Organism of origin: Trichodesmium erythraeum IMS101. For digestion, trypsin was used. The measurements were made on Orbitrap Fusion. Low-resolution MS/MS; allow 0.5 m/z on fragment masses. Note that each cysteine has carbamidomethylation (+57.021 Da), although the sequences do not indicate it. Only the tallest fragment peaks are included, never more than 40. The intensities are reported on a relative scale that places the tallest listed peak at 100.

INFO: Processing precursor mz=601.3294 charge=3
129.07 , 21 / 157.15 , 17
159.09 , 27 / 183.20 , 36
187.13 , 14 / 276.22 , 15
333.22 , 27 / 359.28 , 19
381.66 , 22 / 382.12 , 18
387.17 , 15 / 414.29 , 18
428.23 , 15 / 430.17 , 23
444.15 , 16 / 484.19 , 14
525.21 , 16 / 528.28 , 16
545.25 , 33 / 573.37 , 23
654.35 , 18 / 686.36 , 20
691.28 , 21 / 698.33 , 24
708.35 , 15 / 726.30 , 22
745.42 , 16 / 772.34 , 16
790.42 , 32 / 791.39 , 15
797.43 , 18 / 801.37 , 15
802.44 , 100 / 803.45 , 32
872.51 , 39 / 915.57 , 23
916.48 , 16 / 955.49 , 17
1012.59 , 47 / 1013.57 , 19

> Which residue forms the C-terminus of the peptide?
Lysine, written K.

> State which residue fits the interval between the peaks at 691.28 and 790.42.
It works out to 99.14, which fits valine (V) (residue mass 99.07).

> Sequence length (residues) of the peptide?
Residue count: 17.

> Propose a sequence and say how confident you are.
1. TGEQM(ox)KVPIGSLADVLK (0.99)

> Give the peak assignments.
129.07: y1-H2O | 159.09: b2 | 359.28: y3 | 444.15: b8++ | 528.28: y5-NH3 | 545.25: y5 | 691.28: b6 | 745.42: y7 | 772.34: b7-H2O or b15++ | 790.42: b7 | 791.39: b7 isotope | 802.44: y8 | 803.45: y8 isotope | 915.57: y9 | 916.48: y9 isotope | 1012.59: y10 | 1013.57: y10 isotope